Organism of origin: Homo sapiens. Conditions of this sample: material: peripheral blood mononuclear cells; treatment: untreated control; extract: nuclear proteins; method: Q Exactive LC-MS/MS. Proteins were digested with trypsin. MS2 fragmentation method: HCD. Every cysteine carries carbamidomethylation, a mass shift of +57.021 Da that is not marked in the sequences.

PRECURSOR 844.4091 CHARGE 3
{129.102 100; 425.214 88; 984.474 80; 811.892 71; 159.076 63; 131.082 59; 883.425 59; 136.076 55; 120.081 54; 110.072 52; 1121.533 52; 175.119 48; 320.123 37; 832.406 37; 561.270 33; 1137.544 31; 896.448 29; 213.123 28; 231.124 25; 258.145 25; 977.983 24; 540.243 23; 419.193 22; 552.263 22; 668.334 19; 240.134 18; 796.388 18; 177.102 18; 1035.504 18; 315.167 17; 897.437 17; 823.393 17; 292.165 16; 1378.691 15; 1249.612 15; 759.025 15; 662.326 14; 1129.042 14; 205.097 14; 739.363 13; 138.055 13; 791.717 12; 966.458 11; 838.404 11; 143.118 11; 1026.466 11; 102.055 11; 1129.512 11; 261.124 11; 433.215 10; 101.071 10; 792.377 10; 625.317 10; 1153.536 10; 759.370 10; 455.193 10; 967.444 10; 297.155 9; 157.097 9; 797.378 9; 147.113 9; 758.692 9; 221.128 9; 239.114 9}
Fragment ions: 175.12 y1 +R; 425.21 y3 +YS; 540.24 y4 +D; 668.33 y5 +K; 796.39 y6 +Q; 883.43 y7 +S; 984.47 y8 +T; 1121.53 y9 +H; 561.27 y9^2; 625.32 y10^2 +K; 832.41 y14^2; 896.45 y15^2 +K; 977.98 y16^2 +Y; 1035.50 y17^2 +D; 1137.54 y19^2 +GF; 758.69 y19^3; 791.72 y20^3 +V; 159.08 b2 +SA; 258.15 b3 +V; 315.17 b4 +G; 433.22 y7-H2O^2; 966.46 y8-H2O; 967.44 y8-NH3; 552.26 y9-H2O^2; 823.39 y14-H2O^2; 1129.04 y19-NH3^2; 240.13 b3-H2O; 297.16 b4-H2O; 131.08 a2; 838.40 prec-H2O^3; 129.10 int(VG-CO); 157.10 int(VG); 177.10 int(GF-CO); 205.10 int(GF); 239.11 int(HT); 292.17 int(YK); 320.12 int(GFD); 419.19 int(VGFD); 101.07 imm(Q); 102.06 imm(E); 110.07 imm(H); 120.08 imm(F); 136.08 imm(Y); 759.03 y19^3 iso1
Peptide: SAVGFDYKGEVEKHTSQKDYSR
Match probability: 99%
Formula: C110H167N31O38; Calculated mass: 2530.2088 Da; Intensity explained: 80%; Cleavages seen: 16 of 21; Protein match: Hematopoietic lineage cell-specific protein (HCLS1, P14317); Residues: 134-155; Organism: Homo sapiens; Measured neutral mass: 2530.205 Da; Stretches of unproven order: S1-A2, G9-E12, Y20-S21